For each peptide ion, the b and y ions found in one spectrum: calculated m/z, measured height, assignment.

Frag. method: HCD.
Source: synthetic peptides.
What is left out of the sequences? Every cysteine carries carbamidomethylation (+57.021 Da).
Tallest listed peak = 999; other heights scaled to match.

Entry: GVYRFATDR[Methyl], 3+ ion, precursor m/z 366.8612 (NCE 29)
157.097 60 b2
189.135 250 y1
304.162 40 y2
390.212 70 y6++
405.209 80 y3
471.743 999 y7++
476.246 80 y4
623.315 170 y5

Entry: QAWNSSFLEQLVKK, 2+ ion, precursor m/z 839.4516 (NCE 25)
147.113 160 y1
200.103 220 b2
275.208 300 y2
386.182 150 b3
487.360 90 y4
615.419 110 y5
646.864 150 y11++
739.904 999 y12++
744.461 230 y6
775.422 270 y13++
857.545 120 y7
1004.614 270 y8
1091.646 290 y9
1178.678 260 y10
1292.721 370 y11
1304.627 120 b11
1403.695 140 b12
1478.800 340 y12

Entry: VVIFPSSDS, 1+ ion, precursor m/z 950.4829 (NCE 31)
199.144 500 b2
221.077 30 y2
308.109 40 y3
312.228 390 b3
395.141 80 y4
459.297 50 b4
492.194 999 y5
639.262 330 y6

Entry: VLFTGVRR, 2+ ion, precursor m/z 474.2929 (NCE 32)
175.119 999 y1
213.160 430 b2
294.682 80 y5++
360.228 60 b3
368.217 420 y6++
424.759 569 y7++
487.310 140 y4
588.358 330 y5
735.426 470 y6
773.467 120 b7
848.510 90 y7